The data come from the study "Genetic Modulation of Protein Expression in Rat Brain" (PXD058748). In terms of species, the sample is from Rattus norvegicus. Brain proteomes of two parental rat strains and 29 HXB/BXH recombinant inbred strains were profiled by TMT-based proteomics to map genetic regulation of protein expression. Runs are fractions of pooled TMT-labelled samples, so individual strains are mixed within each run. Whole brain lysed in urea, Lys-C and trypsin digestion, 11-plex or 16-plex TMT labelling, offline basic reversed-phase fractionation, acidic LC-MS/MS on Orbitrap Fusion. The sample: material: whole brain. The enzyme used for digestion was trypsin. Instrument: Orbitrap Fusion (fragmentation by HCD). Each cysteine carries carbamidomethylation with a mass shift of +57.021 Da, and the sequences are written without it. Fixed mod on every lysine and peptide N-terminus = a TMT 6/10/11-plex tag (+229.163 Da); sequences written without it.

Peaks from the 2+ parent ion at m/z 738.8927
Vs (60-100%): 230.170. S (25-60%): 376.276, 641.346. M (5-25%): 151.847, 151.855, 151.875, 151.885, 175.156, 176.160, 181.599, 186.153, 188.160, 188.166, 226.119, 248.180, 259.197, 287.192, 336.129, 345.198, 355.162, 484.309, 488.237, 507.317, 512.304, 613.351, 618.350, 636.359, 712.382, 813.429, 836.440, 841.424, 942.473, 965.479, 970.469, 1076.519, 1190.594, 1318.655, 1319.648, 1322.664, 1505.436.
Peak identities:
y1 376.276
y2 507.317
y3 636.359
y5 836.440
y6 965.479
y8 1190.594
b1 287.192
b3 512.304
b4 641.346
b5 712.382
b6 841.424
b7 970.469
y3-H2O 618.350
y7-NH3 1076.519
a1 259.197
a3 484.309
a4 613.351
a6 813.429
a7 942.473
internal PQ 226.119
internal PQE 355.162
intact tag 230.170
Candidate sequences: {"GPQEAEEMK": "confident"}
Modified residues: only the fixed ones | Formula: C57[13C]8H107N13[15N]2O21S | Theoretical neutral mass: 1475.7696 Da | Error: +0.9 ppm | Explained intensity: 73% | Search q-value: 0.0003 | Organism: Rattus norvegicus | Observed mass: 1475.771 Da | Order not fixed by the main ion series: P2-Q3